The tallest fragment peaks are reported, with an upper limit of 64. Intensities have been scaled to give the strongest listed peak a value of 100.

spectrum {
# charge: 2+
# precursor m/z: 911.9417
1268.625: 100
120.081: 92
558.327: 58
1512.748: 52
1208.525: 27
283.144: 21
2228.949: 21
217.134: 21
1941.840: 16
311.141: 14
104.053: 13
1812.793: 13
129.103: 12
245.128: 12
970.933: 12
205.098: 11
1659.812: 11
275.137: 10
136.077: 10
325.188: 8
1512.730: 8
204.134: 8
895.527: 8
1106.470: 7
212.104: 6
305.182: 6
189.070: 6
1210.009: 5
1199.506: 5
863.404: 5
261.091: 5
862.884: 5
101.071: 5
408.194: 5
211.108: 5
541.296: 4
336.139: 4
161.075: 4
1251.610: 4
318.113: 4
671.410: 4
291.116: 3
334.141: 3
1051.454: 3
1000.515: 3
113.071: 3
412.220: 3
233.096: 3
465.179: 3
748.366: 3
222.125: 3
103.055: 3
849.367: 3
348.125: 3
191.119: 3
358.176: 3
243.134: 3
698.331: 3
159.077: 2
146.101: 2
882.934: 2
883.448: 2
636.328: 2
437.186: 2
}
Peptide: YFPFPGNHEVTASATGK
ID confidence: probable
Modifications: none | Chemical formula: C84H119N21O25 | Monoisotopic mass: 1821.8686 Da | Mass error: +0.1 ppm | Source protein: Sucrose-6-phosphate hydrolase (sacA, P07819) | Measured neutral mass: 1821.869 Da | Order not fixed by the main ion series: P5-N7, H8-A14, G16-K17
Annotation:
| m/z | ion |
|---|---|
| 1268.625 | y13 |
| 120.081 | imm. F |
| 1512.748 | y15 |
| 283.144 | a2 |
| 217.134 | internal FP-CO |
| 311.141 | b2 |
| 129.103 | y1-H2O |
| 245.128 | internal FP |
| 1659.812 | y16 |
| 136.077 | imm. Y |
| 204.134 | y2 |
| 305.182 | y3 |
| 408.194 | b3 |
| 1251.610 | y13-NH3 |
| 1000.515 | y10 |
| 748.366 | y15-NH3 2+ |
| 159.077 | internal AS |

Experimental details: The specimen is from Bacillus subtilis subsp. subtilis str. 168. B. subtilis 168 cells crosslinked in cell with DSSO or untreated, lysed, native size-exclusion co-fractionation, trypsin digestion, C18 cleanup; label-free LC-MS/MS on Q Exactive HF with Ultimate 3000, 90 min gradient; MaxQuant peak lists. Conditions of this sample: strain: 168. The peptides come from proteins digested with trypsin.